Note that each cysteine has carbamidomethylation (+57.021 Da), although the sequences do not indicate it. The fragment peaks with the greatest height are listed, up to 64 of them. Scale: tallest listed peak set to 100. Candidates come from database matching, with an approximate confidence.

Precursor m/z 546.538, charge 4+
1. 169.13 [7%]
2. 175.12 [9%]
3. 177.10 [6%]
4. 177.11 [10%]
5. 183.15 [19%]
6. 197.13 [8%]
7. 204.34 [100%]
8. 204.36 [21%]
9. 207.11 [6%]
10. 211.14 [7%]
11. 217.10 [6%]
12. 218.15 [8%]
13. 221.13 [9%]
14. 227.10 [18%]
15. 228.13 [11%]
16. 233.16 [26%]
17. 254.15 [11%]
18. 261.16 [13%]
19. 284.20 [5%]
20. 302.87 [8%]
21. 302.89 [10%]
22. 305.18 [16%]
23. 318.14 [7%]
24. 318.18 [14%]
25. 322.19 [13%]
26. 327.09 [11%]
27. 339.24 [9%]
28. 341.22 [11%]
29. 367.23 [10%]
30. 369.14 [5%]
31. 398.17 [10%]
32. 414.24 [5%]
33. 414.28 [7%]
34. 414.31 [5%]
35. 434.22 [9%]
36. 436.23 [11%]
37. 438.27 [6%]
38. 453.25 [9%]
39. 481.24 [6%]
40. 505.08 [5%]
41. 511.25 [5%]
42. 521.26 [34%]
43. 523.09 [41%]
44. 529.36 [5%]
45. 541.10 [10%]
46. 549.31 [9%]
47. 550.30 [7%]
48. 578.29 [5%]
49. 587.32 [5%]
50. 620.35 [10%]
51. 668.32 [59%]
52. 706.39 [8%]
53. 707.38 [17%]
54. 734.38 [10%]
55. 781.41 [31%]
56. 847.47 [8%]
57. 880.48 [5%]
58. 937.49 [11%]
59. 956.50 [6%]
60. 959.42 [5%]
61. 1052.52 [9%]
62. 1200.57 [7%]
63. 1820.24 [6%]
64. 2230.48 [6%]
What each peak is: {"y2": 218.15, "a2": 233.16, "internal PVG": 254.15, "b2": 261.16, "internal GII": 284.20, "y3": 305.18, "internal GYP": 318.14, "b3": 318.18, "internal GIIG": 341.22, "internal PVGI": 367.23, "y4": 434.22, "a4": 453.25, "b4": 481.24, "y5": 521.26, "a5": 550.30, "b5": 578.29, "y6": 668.32, "a7": 706.39, "b7": 734.38, "y7": 781.41, "b8": 847.47, "y8": 880.48, "y9": 937.49, "y10": 1052.52}
Top hit: IFGYPVGIIGNN[Deamidated]GVLFSESAK [0.85]; anything else [0.15]
PTMs: deamidation on N12 | Molecular formula: C102H155N23O30 | Share of listed intensity explained: 41% | Bonds covered: 15 of 20 | Protein match: Methylcrotonoyl-CoA carboxylase beta chain, mitochondrial (Mccc2, Q3ULD5) | Protein positions: 362-382 | Species: Mus musculus | Observed mass: 2182.123 Da

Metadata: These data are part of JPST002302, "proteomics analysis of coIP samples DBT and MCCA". Sample source (organism): Mus musculus. Co-immunoprecipitation proteomics from mouse hearts to examine interaction partners of BCKDH complex component DBT and of MCCA in wild type versus mitolnc-deficient mice. Specific antibody pull-downs are compared with IgG control pull-downs, with three biological replicates per group, each analysed as several runs. The protease used was trypsin. Fragmentation: HCD; instrument: Q Exactive.